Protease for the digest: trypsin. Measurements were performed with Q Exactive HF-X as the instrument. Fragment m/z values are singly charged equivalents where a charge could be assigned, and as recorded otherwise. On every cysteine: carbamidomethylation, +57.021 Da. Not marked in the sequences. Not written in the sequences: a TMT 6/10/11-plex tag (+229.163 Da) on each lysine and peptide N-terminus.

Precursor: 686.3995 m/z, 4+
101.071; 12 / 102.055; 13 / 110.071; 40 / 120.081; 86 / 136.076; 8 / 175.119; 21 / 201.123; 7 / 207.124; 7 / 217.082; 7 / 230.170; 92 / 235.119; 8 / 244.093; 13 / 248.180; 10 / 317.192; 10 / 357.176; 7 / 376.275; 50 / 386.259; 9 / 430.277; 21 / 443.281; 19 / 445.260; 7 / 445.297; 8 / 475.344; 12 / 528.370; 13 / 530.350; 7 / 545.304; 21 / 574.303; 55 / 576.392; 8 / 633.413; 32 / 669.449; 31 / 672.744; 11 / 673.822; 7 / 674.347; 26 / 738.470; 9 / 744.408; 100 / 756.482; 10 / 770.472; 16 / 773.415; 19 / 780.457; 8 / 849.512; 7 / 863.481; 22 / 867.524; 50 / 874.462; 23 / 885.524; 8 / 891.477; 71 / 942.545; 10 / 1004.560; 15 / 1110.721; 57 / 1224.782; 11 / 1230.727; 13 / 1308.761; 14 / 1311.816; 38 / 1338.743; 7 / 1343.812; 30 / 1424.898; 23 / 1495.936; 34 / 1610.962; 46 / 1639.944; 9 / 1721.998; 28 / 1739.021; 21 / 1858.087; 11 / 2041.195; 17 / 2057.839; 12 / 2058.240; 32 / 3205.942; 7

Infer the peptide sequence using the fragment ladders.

Neutral mass 2741.569 Da (precursor m/z 686.3995, 4+).

Start at 19.018 (water plus a proton) and follow the y series from the C-terminus:
y1 376.275: +357.257 = K(+229.16)
y2 475.344: +99.069 = V
y3 576.392: +101.048 = T
y4 633.413: +57.021 = G
y5 770.472: +137.059 = H
y6 867.524: +97.052 = P
y7 1224.782: +357.258 = K(+229.16)
y8 1311.816: +87.034 = S
y9 1424.898: +113.082 = L/I
y10 1495.936: +71.038 = A
y11 1610.962: +115.026 = D
y12 1739.021: +128.059 = Q
End of the y ladder to MH+: 1003.56 = residues not identified by this step

b ions, from the N-terminus, starting at a proton (1.007):
b2 445.260: +444.253 = possibly N + T, or Q + S, after taking off the terminal +229.16 (order not shown)
b3 574.303: +129.043 = E
b5 744.408: +170.105 = possibly A + V, or G + L/I (order not shown)
b6 891.477: +147.069 = F
b7 1004.560: +113.083 = L/I

Result: (444.253 Da)E(170.105 Da)FLQDALSKPHGTVK, incomplete where a mass is shown. L is written for L/I.

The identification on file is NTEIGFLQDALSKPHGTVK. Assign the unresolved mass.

(tmt)-NT weighs 444.254, for the gap of 444.253.
IG weighs 170.106, for the gap of 170.105.
Peptide mass: 2741.568 Da (calculated).

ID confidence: confident
Peak assignments: 101.071 imm. Q; 102.055 imm. E; 110.071 imm. H; 120.081 imm. F; 201.123 internal LS; 207.124 internal PH-CO; 230.170 whole tag; 235.119 internal PH; 244.093 internal QD; 357.176 internal LQD; 376.275 y1+; 445.260 b2+; 445.297 internal SK; 475.344 y2+; 574.303 b3+; 576.392 y3+; 633.413 y4+; 744.408 b5+; 770.472 y5+; 849.512 y6-H2O+; 863.481 a6+; 867.524 y6+; 891.477 b6+; 1004.560 b7+; 1224.782 y7+; 1311.816 y8+; 1424.898 y9+; 1495.936 y10+; 1610.962 y11+; 1721.998 y12-NH3+; 1739.021 y12+